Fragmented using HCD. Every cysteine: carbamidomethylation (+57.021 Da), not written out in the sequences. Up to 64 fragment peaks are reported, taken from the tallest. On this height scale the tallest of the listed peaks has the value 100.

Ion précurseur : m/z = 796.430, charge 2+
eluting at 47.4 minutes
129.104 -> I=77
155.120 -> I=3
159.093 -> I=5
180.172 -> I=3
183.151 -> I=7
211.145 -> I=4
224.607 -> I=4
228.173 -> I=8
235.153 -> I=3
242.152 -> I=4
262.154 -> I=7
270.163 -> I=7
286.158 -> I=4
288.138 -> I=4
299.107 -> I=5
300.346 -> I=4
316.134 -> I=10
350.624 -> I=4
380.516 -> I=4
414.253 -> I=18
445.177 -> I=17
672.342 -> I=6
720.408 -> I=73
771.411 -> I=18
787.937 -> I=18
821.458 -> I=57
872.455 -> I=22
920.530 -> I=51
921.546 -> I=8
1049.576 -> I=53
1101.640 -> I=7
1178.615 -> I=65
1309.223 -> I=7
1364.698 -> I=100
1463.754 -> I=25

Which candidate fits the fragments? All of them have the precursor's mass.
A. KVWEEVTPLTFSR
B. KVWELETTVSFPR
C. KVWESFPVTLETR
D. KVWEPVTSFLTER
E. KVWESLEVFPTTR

Answer A: KVWEEVTPLTFSR.

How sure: very strong
Peak labels:
y2 262.154
y6 720.408
y7 821.458
y8 920.530
y9 1049.576
y10 1178.615
y11 1364.698
y12 1463.754
b2 228.173
b3 414.253
b5 672.342
b6 771.411
b7 872.455
b2-NH3 211.145
int. VW 286.158
int. WE-CO 288.138
int. WE 316.134
int. WEE 445.177
immonium W 159.093